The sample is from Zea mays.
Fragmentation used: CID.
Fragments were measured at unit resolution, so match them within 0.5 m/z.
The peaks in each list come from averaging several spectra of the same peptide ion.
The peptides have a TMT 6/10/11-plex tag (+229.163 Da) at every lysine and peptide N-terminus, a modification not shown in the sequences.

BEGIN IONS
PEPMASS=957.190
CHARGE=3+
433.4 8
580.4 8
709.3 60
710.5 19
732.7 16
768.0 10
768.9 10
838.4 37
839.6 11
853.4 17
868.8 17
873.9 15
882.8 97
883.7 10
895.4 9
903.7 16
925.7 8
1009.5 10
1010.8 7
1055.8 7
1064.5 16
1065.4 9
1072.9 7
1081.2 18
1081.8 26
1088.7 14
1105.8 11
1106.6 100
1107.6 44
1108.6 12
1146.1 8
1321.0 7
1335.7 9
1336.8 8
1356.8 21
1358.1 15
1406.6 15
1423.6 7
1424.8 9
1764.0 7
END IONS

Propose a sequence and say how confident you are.
1. NSYDEILTGLAKPGGGEEFGK (firm, 99%)

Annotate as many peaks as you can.
y2 433.4
y3 580.4
b4 or y4 709.3
y10(2+) 732.7
y11(2+) 768.0
y5 or b5 838.4
y13(2+) 853.4
b12(2+) 882.8
y6 895.4
y14(2+) 903.7
y8 1009.5
b7 1064.5
b7 13C 1065.4
y17(2+) or b17(2+) 1081.2
y9 1106.6
y9 13C 1107.6
b18(2+) 1146.1
b10 1335.7
b10 13C 1336.8
b11 1406.6
b12 1764.0

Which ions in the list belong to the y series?
y2, y3, y6, y8, y9, y10, y11, y13 and y14.